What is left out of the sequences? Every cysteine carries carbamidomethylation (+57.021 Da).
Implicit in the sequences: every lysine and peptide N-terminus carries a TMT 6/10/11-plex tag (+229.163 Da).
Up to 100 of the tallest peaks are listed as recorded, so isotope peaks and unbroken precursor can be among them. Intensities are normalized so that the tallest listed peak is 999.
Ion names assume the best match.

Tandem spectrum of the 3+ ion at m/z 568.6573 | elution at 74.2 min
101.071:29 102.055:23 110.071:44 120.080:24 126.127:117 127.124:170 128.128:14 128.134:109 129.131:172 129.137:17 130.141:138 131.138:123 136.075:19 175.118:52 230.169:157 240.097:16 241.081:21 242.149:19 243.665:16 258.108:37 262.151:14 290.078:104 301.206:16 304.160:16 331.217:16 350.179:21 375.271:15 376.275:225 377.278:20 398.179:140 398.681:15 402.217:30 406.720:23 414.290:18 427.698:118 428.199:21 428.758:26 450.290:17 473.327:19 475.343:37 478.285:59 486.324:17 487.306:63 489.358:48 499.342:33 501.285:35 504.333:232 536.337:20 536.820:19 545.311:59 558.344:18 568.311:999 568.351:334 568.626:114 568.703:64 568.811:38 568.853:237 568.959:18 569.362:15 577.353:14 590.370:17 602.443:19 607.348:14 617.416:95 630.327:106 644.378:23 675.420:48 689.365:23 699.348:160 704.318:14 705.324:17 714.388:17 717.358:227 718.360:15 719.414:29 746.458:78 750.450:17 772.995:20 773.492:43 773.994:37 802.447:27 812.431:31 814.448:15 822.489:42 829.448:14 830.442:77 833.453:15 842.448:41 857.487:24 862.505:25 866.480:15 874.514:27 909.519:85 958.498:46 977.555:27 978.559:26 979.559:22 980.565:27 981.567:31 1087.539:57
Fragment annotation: y1+ 376.275, y2+ 504.333, y3+ 617.416, y4+ 746.458, y5+ 874.514, b2+ 402.217, b3+ 501.285, b4+ 630.327, b5+ 717.358, b6+ 830.442, b7+ 958.498, b8+ 1087.539, y2-H2O+ 486.324, y2-NH3+ 487.306, y5-NH3+ 857.487, y5-H2O++ 428.758, b5-H2O+ 699.348, b6-H2O+ 812.431, a5+ 689.365, a6+ 802.447, internal QE-H2O 240.097, internal IQ 242.149, internal QE 258.108, immonium Q 101.071, immonium E 102.055, intact tag 230.169, reporter ion 126.127, reporter ion 127.124, reporter ion 128.128, reporter ion 128.134, reporter ion 129.131, reporter ion 129.137, reporter ion 130.141, reporter ion 131.138, y1+ isotope 377.278, b5+ isotope 718.360
Likeliest peptide: GDVESIQEIQK, 0.99
PTMs: only the fixed ones
Elemental formula: C68[13C]8H128N16[15N]2O25
Calculated monoisotopic mass: 1702.9507 Da
Bonds covered: 9 of 10
Neutral mass: 1702.950 Da

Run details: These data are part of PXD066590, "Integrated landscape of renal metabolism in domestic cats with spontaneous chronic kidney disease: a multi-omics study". The sample comes from Felis catus. Experimental condition: material: kidney cortex. Digestion protease: trypsin. The data come from Orbitrap Fusion Lumos.